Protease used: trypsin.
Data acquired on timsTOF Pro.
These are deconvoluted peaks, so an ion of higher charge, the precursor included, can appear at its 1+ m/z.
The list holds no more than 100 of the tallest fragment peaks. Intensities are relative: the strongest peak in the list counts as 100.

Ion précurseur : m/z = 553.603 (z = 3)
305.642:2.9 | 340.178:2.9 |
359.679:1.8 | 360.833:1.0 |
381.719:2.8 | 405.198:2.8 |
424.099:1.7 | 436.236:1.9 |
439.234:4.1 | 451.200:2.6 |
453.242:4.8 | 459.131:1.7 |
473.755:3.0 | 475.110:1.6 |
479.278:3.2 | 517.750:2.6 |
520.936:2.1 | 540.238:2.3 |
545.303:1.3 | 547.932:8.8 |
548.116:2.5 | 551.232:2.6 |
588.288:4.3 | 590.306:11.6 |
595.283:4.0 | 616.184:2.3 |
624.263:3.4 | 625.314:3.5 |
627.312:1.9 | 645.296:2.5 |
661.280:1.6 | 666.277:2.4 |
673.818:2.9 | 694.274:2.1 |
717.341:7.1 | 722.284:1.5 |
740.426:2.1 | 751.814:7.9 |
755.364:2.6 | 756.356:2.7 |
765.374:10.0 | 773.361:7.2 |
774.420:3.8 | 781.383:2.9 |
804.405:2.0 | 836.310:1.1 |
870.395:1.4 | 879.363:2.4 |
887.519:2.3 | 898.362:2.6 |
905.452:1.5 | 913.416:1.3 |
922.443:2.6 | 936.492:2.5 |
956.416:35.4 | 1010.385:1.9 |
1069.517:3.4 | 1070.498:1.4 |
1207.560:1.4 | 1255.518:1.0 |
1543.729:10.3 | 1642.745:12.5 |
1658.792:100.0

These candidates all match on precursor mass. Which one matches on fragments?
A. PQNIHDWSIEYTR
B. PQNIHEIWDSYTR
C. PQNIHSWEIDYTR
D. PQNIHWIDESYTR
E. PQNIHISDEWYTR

Candidate E. Matched b and y ions stand at 5 for A, 5 for B, 5 for C, 5 for D and 9 for E.

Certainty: 99%
Identified fragments:
m/z 1658.792: p
m/z 956.416: y7
m/z 590.306: b5
m/z 1543.729: y12-H2O
m/z 547.932: p-NH3³⁺
m/z 717.341: y11²⁺
m/z 453.242: b4
m/z 439.234: y3
m/z 625.314: y4
m/z 781.383: y12²⁺
m/z 451.200: int WYT
m/z 517.750: b9²⁺
m/z 905.452: b8